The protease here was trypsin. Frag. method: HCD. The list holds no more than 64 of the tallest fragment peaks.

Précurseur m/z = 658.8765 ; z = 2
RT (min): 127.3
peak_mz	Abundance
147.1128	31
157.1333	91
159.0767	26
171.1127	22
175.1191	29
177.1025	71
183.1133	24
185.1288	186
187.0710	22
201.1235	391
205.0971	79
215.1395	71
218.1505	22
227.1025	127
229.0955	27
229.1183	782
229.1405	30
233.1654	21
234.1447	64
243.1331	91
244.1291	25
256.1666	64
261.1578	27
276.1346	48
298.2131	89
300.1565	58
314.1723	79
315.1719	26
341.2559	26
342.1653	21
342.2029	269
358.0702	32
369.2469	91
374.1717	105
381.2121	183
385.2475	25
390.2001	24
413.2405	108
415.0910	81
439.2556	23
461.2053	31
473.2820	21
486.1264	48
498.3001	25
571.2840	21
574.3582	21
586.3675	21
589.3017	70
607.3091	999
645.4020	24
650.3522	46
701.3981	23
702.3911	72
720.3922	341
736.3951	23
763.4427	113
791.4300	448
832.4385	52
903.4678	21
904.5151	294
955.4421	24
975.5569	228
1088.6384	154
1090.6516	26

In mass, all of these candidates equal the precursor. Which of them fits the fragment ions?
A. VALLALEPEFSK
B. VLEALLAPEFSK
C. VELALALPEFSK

Option C. Matched b and y fragment ions: 5 for A, 9 for B and 12 for C.

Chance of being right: 99%
Matched peaks: y1 at 147.1128, y2 at 234.1447, y3 at 381.2121, y5 at 607.3091, y6 at 720.3922, y7 at 791.4300, y8 at 904.5151, y9 at 975.5569, y10 at 1088.6384, b2 at 229.1183, b3 at 342.2029, b4 at 413.2405, y5-H2O at 589.3017, a2 at 201.1235, a4 at 385.2475, int. LA-CO at 157.1333, int. LA at 185.1288, int. EL-CO at 215.1395, int. PE at 227.1025, int. EL at 243.1331, int. ALA at 256.1666, int. LAL at 298.2131, int. ELA at 314.1723, int. LALA at 369.2469, int. PEF at 374.1717, int. PEFS at 461.2053